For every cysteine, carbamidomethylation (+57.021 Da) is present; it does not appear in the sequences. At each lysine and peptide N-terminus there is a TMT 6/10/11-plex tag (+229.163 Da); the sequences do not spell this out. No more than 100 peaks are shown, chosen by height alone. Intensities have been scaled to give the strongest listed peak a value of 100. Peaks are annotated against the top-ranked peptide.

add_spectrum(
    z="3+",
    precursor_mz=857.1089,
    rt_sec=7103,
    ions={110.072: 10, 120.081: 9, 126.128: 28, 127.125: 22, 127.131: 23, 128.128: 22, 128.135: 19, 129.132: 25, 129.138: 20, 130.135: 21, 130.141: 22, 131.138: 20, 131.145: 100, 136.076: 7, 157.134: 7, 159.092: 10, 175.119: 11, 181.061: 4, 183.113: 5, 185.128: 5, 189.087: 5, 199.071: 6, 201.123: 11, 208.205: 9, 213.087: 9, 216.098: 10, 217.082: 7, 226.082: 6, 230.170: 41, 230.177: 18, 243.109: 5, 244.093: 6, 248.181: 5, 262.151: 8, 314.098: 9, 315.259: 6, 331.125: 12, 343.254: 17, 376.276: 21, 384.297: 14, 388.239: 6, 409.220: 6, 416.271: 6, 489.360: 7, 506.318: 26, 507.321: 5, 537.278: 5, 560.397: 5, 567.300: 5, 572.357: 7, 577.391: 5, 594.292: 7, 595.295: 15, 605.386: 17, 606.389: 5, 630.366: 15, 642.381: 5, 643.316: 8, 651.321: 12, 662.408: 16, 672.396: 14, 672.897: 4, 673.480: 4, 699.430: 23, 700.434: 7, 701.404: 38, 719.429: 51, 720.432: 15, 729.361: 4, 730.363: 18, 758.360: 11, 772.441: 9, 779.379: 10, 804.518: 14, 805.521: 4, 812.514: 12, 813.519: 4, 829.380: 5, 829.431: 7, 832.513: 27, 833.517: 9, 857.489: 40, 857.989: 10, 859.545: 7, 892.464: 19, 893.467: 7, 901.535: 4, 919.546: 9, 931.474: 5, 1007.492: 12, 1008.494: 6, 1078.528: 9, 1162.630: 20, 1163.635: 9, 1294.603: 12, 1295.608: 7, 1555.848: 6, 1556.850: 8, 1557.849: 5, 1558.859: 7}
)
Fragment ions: [(175.119, "y1 +R"), (262.151, "y2 +S"), (409.220, "y3 +F"), (537.278, "y4 +Q"), (651.321, "y5 +N"), (779.379, "y6 +Q"), (892.464, "y7 +L"), (1007.492, "y8 +D"), (1078.528, "y9 +A"), (1294.603, "y11 +SE"), (343.254, "b1 +L"), (506.318, "b2 +Y"), (605.386, "b3 +V"), (662.408, "b4 +G"), (719.429, "b5 +G"), (832.513, "b6 +L"), (919.546, "b7 +S"), (1162.630, "b9 +QD"), (901.535, "b7-H2O"), (315.259, "a1"), (577.391, "a3"), (804.518, "a6"), (183.113, "int(LS-H2O)"), (189.087, "int(SE-CO)"), (199.071, "int(SE-H2O)"), (201.123, "int(LS)"), (216.098, "int(SQ)"), (217.082, "int(SE)"), (243.109, "int(QN)"), (244.093, "int(QD)"), (331.125, "int(SQD)"), (120.081, "F immonium"), (136.076, "Y immonium"), (230.170, "tag ion"), (126.128, "reporter"), (127.125, "reporter"), (127.131, "reporter"), (128.128, "reporter"), (128.135, "reporter"), (129.132, "reporter"), (129.138, "reporter"), (130.135, "reporter"), (130.141, "reporter"), (131.138, "reporter"), (131.145, "reporter"), (507.321, "b2 isotope"), (606.389, "b3 isotope"), (720.432, "b5 isotope"), (805.521, "a6 isotope"), (833.517, "b6 isotope"), (893.467, "y7 isotope"), (1008.494, "y8 isotope"), (1163.635, "b9 isotope"), (1295.608, "y11 isotope")]
Ranking: {"LYVGGLSQDISEADLQNQFSR": 0.99}
Modifications: only the fixed ones
Elemental formula: C109[13C]4H178N29[15N]O38
Precursor error: +1.0 ppm
Matched intensity: 64%
Backbone bonds with an ion: 18 of 20
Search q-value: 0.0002
Protein: Nucleolar protein 8 (NOL8, Q76FK4)
Residues: 10-30
Organism: Homo sapiens
Stretches of unproven order: Q8-D9, S11-E12

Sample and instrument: Derived from Homo sapiens. Experimental condition: run type: fraction series; material: cells; fraction: 4. The digest was prepared with trypsin. Acquisition: HCD on Q Exactive HF.